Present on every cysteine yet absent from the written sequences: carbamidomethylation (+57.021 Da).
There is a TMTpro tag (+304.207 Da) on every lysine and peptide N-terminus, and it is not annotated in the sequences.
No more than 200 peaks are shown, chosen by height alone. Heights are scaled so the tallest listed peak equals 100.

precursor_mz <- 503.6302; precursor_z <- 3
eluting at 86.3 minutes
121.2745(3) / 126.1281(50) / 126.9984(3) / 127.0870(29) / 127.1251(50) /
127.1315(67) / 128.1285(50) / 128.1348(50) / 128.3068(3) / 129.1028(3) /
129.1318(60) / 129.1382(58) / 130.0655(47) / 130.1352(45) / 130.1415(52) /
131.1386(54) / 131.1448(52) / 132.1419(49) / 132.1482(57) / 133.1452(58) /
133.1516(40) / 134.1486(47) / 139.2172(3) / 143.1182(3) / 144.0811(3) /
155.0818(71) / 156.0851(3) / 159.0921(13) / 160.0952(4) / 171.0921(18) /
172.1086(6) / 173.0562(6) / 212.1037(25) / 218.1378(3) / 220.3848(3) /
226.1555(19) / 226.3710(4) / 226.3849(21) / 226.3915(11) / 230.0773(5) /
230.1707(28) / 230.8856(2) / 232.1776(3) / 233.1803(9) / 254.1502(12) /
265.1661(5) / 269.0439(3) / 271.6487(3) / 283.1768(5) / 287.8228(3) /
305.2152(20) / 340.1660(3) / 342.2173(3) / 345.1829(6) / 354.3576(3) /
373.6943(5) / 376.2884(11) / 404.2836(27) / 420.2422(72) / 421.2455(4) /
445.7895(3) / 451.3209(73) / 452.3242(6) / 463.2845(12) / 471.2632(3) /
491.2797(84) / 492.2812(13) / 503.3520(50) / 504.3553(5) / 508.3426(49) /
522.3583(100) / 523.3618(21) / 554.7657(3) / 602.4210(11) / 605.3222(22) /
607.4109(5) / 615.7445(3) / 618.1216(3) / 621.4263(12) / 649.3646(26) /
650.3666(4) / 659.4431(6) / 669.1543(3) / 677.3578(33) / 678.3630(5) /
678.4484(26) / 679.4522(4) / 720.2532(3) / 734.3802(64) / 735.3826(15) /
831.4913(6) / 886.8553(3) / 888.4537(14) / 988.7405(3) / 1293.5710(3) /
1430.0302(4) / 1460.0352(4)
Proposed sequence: DAWGPGVAK (0.99)
Molecular formula: C57[13C]14H111N13[15N]4O18 | Backbone bonds with an ion: 8 of 8 | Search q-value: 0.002 | Protein's organism: Rattus norvegicus
What each peak is: 451.3209: y(1)+; 522.3583: y(2)+; 621.4263: y(3)+; 678.4484: y(4)+; 420.2422: b(1)+; 491.2797: b(2)+; 677.3578: b(3)+; 734.3802: b(4)+; 888.4537: b(6)+; 463.2845: a(2)+; 649.3646: a(3)+; 127.0870: GP-CO internal; 155.0818: GP internal; 212.1037: GPG internal; 254.1502: PGV internal; 159.0921: imm W; 305.2152: tag ion; 126.1281: tag reporter; 127.1251: tag reporter; 127.1315: tag reporter; 128.1285: tag reporter; 128.1348: tag reporter; 129.1318: tag reporter; 129.1382: tag reporter; 130.1352: tag reporter; 130.1415: tag reporter; 131.1386: tag reporter; 131.1448: tag reporter; 132.1419: tag reporter; 132.1482: tag reporter; 133.1452: tag reporter; 133.1516: tag reporter; 134.1486: tag reporter; 156.0851: GP internal isotope; 160.0952: imm W isotope; 421.2455: b(1)+ isotope; 452.3242: y(1)+ isotope; 492.2812: b(2)+ isotope; 523.3618: y(2)+ isotope; 650.3666: a(3)+ isotope; 678.3630: b(3)+ isotope; 679.4522: y(4)+ isotope; 735.3826: b(4)+ isotope

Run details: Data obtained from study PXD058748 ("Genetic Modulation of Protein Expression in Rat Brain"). Sample from Rattus norvegicus. The sample: material: whole brain. The digest was prepared with trypsin. Acquired on Orbitrap Fusion with HCD.